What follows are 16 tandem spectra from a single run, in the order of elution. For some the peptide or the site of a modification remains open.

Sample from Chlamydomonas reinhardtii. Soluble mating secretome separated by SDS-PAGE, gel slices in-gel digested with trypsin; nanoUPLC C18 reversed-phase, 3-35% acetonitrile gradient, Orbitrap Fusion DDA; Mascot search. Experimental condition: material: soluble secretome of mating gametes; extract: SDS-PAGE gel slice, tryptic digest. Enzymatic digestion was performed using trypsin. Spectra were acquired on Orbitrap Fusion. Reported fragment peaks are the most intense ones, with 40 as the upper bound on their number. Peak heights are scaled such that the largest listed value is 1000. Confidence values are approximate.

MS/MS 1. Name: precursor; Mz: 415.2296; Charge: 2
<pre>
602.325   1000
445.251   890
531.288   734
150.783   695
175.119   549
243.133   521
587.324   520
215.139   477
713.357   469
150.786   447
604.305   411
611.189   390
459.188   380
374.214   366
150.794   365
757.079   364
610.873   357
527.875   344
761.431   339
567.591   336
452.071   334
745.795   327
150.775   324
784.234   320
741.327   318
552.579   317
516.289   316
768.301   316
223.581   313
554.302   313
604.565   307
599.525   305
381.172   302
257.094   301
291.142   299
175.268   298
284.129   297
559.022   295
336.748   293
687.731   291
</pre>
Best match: LEAAAAAGR
Confidence: high
Precursor neutral mass: 828.445 Da
Peak assignments: 175.12 is y1, 215.14 is a2, 243.13 is b2, 374.21 is y4, 445.25 is y5, 516.29 is y6, 587.32 is y7

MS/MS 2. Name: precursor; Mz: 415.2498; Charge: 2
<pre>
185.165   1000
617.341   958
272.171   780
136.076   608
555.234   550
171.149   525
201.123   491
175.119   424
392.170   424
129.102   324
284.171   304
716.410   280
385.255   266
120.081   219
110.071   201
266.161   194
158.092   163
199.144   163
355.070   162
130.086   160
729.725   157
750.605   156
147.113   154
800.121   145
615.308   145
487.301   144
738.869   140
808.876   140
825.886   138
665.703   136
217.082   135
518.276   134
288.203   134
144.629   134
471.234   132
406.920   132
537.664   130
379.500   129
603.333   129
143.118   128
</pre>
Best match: no reliable match
Precursor neutral mass: 828.485 Da

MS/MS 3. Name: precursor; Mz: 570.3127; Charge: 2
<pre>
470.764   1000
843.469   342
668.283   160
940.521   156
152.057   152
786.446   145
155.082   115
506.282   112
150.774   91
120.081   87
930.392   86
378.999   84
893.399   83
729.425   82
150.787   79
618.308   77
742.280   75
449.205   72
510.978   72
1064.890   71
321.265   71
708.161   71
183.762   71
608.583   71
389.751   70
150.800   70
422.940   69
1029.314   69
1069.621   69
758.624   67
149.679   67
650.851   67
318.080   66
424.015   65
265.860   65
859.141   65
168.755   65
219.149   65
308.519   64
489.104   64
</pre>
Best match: GAAPGGGGEVVLR
Confidence: high
Precursor neutral mass: 1138.611 Da
Peak assignments: 155.08 is internal-PG, 470.76 is y10++, 506.28 is y11++, 729.43 is y7, 786.45 is y8, 843.47 is y9, 940.52 is y10

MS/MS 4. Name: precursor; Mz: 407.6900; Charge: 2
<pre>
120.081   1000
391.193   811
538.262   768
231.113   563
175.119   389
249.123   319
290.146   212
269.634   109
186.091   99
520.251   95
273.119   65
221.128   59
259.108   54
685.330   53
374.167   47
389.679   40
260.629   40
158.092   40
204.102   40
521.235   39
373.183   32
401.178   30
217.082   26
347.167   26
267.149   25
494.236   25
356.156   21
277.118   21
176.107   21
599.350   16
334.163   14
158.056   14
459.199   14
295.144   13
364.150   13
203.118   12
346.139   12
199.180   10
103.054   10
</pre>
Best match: unidentified
Precursor neutral mass: 813.365 Da

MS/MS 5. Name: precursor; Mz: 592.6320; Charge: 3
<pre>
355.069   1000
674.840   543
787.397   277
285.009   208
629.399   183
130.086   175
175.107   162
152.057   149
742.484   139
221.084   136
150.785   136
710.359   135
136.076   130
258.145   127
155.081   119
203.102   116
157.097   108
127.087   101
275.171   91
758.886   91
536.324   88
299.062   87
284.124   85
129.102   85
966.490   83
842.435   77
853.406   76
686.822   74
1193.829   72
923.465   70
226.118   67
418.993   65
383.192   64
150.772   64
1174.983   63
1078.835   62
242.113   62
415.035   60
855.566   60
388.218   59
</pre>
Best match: TTGPAPGEVLGKDYDQK
Confidence: high
Precursor neutral mass: 1774.874 Da
Peak assignments: 129.10 is y1-H2O, 130.09 is y1-NH3, 136.08 is Y immonium, 175.11 is a2, 203.10 is b2, 226.12 is internal-GPA, 242.11 is b3-H2O, 258.15 is y2-NH3, 275.17 is y2, 284.12 is internal-PGE, 383.19 is internal-PGEV, 674.84 is y12++, 710.36 is y13++, 758.89 is y14++, 787.40 is y15++, 853.41 is y7, 966.49 is y8

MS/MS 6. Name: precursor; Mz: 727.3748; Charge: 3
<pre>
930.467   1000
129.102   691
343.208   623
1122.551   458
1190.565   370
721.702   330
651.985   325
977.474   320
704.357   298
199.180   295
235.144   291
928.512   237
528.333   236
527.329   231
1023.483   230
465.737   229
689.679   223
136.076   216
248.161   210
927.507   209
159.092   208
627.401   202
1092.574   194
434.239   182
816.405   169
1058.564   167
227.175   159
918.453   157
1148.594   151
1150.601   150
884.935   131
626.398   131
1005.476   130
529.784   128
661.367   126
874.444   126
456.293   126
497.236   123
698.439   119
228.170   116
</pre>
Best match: ILANHSDNSAVKPGDNIWTK
Confidence: high
Precursor neutral mass: 2179.103 Da
Peak assignments: 129.10 is y1-H2O, 159.09 is W immonium, 199.18 is a2, 227.18 is b2, 228.17 is internal-VK, 248.16 is y2, 434.24 is y3, 465.74 is y8++, 497.24 is internal-PGDNI, 529.78 is y9++, 651.99 is y18+++, 661.37 is y5, 689.68 is y19+++, 721.70 is prec-NH3+++, 816.41 is y15++, 884.94 is y16++, 930.47 is y8, 977.47 is y18++, 1005.48 is b10-H2O, 1023.48 is b10, 1058.56 is y9, 1122.55 is b11

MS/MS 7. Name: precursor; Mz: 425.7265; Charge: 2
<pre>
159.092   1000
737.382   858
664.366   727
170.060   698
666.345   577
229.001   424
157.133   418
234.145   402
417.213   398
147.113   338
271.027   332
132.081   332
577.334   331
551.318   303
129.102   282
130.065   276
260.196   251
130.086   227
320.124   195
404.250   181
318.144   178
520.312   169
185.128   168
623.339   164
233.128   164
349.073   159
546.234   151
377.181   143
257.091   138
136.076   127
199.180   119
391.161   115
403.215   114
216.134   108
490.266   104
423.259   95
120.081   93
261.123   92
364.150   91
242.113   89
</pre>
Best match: WSGPYLK
Confidence: very high
Precursor neutral mass: 849.438 Da
Peak assignments: 129.10 is y1-H2O, 130.09 is y1-NH3, 136.08 is Y immonium, 147.11 is y1, 159.09 is W immonium, 242.11 is internal-SGP, 260.20 is y2, 318.14 is internal-GPY, 417.21 is prec-NH3++, 423.26 is y3, 520.31 is y4, 577.33 is y5, 664.37 is y6

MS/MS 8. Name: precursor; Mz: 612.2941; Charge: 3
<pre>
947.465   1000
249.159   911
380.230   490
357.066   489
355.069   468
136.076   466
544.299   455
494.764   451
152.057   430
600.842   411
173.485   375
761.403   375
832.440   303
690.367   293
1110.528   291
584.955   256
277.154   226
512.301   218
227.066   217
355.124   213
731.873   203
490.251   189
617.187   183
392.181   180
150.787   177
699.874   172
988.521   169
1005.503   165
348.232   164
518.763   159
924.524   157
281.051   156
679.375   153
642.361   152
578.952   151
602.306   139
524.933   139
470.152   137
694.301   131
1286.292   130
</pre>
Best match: EDQDM(ox)IVNDIRPVM(ox)K
Confidence: high
Precursor neutral mass: 1833.860 Da
Peak assignments: 227.07 is b2-H2O, 348.23 is y6-CH4SO++, 355.12 is b3-H2O, 380.23 is y6++, 470.15 is b4-H2O, 494.76 is y8++, 512.30 is y9-CH4SO++, 544.30 is y9++, 600.84 is y10++, 617.19 is b5-H2O, 699.87 is y12-CH4SO++, 731.87 is y12++, 924.52 is y8-CH4SO, 988.52 is y8

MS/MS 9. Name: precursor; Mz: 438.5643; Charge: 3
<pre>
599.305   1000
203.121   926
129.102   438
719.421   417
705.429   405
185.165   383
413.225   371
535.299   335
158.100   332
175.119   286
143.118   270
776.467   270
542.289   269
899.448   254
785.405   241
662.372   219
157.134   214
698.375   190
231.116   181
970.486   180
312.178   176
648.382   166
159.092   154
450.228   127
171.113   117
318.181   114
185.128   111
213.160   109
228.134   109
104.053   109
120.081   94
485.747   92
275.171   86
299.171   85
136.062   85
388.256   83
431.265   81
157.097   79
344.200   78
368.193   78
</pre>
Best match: MVLANSVWTHR
Confidence: very high
Precursor neutral mass: 1312.671 Da
Peak assignments: 104.05 is M immonium, 157.13 is internal-LA-CO, 159.09 is W immonium, 175.12 is y1, 185.13 is internal-LA, 185.17 is internal-VL-CO, 203.12 is a2, 213.16 is internal-VL, 231.12 is b2, 299.17 is internal-LAN, 312.18 is y2, 344.20 is b3, 413.23 is y3, 450.23 is y7++, 485.75 is y8++, 542.29 is y9++, 599.31 is y4, 698.38 is y5, 785.41 is y6, 899.45 is y7, 970.49 is y8

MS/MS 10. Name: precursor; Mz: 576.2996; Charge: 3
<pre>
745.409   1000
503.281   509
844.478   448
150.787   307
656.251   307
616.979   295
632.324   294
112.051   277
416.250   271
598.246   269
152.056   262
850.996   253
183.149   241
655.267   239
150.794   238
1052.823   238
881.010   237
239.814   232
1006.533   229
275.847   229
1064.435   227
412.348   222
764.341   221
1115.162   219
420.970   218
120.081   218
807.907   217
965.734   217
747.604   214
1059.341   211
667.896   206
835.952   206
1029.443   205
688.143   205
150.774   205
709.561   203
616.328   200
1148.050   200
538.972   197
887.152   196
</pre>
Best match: ETGDNVGPLVIESPTAK
Confidence: high
Precursor neutral mass: 1725.877 Da
Peak assignments: 416.25 is y4, 503.28 is y5, 598.25 is b6-H2O, 632.32 is y6, 655.27 is b7-H2O, 656.25 is b7-NH3, 745.41 is y7, 844.48 is y8

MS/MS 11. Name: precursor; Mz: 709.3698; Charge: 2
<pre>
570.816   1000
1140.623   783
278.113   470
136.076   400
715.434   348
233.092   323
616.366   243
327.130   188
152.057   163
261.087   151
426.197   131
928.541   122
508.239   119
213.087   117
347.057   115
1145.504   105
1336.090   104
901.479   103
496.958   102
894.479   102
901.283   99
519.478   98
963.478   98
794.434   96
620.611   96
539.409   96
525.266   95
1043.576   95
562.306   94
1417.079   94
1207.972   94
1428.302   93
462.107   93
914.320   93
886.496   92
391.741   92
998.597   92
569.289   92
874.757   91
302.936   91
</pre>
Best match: YNPDNVVIQLDK
Confidence: high
Precursor neutral mass: 1416.725 Da
Peak assignments: 136.08 is Y immonium, 213.09 is internal-PD, 261.09 is b2-NH3, 278.11 is b2, 327.13 is internal-NPD, 426.20 is internal-PDNV, 525.27 is internal-PDNVV, 562.31 is y10-NH3++, 570.82 is y10++, 616.37 is y5, 715.43 is y6, 928.54 is y8, 1043.58 is y9, 1140.62 is y10

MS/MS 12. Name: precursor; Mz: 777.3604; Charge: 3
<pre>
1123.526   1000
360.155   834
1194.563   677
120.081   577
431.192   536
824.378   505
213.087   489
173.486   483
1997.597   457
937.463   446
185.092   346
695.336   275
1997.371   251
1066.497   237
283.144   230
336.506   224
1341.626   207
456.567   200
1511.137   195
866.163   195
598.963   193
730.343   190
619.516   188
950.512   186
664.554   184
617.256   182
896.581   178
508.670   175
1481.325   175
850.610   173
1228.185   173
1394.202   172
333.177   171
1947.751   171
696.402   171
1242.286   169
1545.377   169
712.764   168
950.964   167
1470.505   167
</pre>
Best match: none found
Precursor neutral mass: 2329.059 Da

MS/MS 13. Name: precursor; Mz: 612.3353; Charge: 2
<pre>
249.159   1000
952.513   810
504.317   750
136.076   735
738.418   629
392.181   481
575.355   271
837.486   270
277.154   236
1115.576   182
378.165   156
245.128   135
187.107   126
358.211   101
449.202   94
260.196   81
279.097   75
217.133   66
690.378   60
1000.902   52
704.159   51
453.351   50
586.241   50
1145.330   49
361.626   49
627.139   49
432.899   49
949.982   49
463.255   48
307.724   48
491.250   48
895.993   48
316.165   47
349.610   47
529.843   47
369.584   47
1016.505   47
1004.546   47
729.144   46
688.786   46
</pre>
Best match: no peptide assigned
Precursor neutral mass: 1222.656 Da

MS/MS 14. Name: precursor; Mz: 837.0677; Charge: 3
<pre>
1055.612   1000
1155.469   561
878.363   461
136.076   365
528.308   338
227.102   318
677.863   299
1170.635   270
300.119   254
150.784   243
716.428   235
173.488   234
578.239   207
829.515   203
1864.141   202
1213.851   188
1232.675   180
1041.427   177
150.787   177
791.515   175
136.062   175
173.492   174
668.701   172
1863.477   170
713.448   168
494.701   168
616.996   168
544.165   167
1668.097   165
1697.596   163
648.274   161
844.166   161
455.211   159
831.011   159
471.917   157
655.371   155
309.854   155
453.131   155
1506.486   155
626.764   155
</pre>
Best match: FRDGGDTEYNPSDPEIIDLLSR
Confidence: high
Precursor neutral mass: 2508.181 Da
Peak assignments: 136.08 is Y immonium, 227.10 is internal-PE, 300.12 is internal-PSD, 455.21 is internal-DPEI, 528.31 is y9++, 578.24 is b10++, 626.76 is b11++, 648.27 is b6, 677.86 is y12++, 716.43 is y6, 829.52 is y7, 878.36 is b8, 1041.43 is b9, 1055.61 is y9, 1155.47 is b10, 1170.64 is y10

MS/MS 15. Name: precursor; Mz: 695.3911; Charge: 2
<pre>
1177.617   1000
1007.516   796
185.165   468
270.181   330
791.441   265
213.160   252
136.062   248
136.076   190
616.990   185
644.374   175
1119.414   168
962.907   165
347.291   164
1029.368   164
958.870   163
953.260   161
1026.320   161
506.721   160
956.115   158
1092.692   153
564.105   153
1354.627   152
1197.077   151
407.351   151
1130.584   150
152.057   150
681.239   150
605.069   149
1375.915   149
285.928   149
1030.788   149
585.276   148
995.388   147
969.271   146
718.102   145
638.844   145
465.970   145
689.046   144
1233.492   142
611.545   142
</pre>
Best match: VLGLSEFNELLR
Confidence: high
Precursor neutral mass: 1388.768 Da
Peak assignments: 185.17 is a2, 213.16 is b2, 270.18 is b3, 644.37 is y5, 791.44 is y6, 1007.52 is y8, 1177.62 is y10

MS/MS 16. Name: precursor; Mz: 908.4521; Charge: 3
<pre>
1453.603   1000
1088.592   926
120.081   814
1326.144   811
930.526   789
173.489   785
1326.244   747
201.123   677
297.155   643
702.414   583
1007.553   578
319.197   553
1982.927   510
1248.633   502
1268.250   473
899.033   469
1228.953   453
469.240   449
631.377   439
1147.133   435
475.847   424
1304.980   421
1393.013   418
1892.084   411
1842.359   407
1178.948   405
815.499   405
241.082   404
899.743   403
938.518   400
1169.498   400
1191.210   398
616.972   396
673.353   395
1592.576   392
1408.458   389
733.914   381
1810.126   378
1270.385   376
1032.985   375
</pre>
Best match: DLPAQATYQLFEEEGTDLAQALTAK
Confidence: high
Precursor neutral mass: 2722.334 Da
Peak assignments: 120.08 is F immonium, 201.12 is a2, 297.16 is internal-PAQ, 319.20 is y3, 469.24 is internal-PAQAT, 631.38 is y6, 702.41 is y7, 815.50 is y8, 930.53 is y9, 1088.59 is y11, 1248.63 is b11